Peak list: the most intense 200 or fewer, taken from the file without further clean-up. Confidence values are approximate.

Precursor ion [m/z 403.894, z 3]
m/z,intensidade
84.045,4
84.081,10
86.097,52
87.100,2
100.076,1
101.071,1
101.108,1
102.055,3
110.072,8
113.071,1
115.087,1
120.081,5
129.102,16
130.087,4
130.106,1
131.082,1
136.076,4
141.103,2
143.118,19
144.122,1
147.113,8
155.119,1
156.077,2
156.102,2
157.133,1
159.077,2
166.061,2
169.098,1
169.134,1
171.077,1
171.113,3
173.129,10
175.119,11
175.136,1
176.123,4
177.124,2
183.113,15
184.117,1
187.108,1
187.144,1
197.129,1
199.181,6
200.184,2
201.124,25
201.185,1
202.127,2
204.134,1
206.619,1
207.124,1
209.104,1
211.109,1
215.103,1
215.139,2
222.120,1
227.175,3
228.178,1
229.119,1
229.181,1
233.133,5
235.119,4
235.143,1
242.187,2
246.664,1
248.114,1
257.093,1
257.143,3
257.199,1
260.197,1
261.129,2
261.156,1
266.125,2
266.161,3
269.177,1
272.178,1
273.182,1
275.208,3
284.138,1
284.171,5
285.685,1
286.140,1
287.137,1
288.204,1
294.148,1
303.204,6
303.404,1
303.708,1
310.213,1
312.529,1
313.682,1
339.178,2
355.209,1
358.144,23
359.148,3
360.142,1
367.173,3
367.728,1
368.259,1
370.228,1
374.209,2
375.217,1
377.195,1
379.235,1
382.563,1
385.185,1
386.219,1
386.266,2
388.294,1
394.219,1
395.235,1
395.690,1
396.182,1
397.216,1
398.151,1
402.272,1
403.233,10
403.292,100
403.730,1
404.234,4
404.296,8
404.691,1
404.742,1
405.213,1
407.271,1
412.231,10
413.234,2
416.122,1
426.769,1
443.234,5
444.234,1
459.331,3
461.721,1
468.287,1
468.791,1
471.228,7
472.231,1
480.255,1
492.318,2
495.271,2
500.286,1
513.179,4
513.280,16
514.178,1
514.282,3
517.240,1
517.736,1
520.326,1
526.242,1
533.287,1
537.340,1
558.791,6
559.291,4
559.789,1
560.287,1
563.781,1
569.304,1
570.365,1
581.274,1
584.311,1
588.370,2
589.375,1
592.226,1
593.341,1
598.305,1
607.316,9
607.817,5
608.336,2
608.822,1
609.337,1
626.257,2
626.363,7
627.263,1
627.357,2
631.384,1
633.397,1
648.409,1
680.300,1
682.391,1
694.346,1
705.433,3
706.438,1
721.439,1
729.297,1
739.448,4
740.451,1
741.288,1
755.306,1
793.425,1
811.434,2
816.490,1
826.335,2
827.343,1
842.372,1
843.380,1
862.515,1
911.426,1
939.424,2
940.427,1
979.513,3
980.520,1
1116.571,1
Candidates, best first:
1. [-18.0106]-EVM[+15.9949]ILITGAHK [0.70]
Precursor neutral mass: 1208.660 Da
Annotation:
84.045,a1
84.081,imm(K-NH3)
86.097,imm(L/I)
87.100,imm(L/I) isotope
101.108,imm(K)
102.055,imm(E)
110.072,imm(H)
129.102,y1-H2O
130.087,y1-NH3
130.106,y1-H2O isotope
131.082,internal TG-CO
147.113,y1
159.077,internal TG
183.113,a2
184.117,a2 isotope
187.144,internal IT-CO
197.129,internal IT-H2O
199.181,internal IL-CO
200.184,internal IL-CO isotope
201.185,internal IL-CO 2nd isotope
206.619,y4^2+
209.104,internal AH
211.109,b2
215.139,internal IT
227.175,internal IL
228.178,internal IL isotope
233.133,internal M[+15.9949]I-CO
257.143,y5^2+
261.129,internal M[+15.9949]I
266.125,internal GAH
266.161,y2-H2O
284.171,y2
294.148,b3-CH4SO
313.682,y6^2+
355.209,y3
358.144,b3
359.148,b3 isotope
367.173,internal TGAH
370.228,y7^2+
374.209,internal M[+15.9949]IL
382.563,precursor-CH4SO^3+
394.219,y4-H2O
412.231,y4
413.234,y4 isotope
426.769,y8^2+
443.234,a4
444.234,a4 isotope
468.287,y9-CH4SO^2+
468.791,y9-CH4SO^2+ isotope
471.228,b4
472.231,b4 isotope
495.271,y5-H2O
500.286,y9^2+
513.280,y5
514.282,y5 isotope
584.311,b5
626.363,y6
633.397,b6-CH4SO
721.439,y7-H2O
739.448,y7
740.451,y7 isotope

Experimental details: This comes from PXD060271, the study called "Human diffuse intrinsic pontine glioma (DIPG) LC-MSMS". This sample is of Homo sapiens origin. Experimental condition: material: cells; extract: anti-Flag immunoprecipitation. Cleavage enzyme: trypsin. The instrument in this experiment was Q Exactive HF; ions were fragmented by HCD.